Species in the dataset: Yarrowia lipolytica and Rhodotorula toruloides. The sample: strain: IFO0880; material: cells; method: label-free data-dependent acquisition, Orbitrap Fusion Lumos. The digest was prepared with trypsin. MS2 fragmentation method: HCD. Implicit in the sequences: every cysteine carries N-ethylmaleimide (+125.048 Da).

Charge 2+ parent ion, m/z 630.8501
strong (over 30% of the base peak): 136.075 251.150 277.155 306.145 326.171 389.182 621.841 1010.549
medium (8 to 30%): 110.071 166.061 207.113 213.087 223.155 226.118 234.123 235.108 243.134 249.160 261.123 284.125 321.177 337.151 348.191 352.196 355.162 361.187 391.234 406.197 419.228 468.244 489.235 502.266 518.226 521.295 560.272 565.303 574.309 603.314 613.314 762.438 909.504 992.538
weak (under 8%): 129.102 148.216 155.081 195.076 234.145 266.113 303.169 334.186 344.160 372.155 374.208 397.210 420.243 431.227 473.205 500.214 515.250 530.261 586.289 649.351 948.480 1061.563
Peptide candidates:
  LHTFIQTVSSK (0.99)
Precursor mass error: -1.4 ppm; Matched intensity: 35%
Identified fragments: {"110.071": "immonium H", "129.102": "y1-18", "223.155": "a2", "234.145": "y2", "251.150": "b2", "303.169": "y3-18", "321.177": "y3", "334.186": "b3-18", "352.196": "b3", "420.243": "y4", "521.295": "y5", "565.303": "y10-18^2", "574.309": "y10^2", "621.841": "p-18^2", "649.351": "y6", "762.438": "y7", "909.504": "y8", "992.538": "y9-18", "1010.549": "y9"}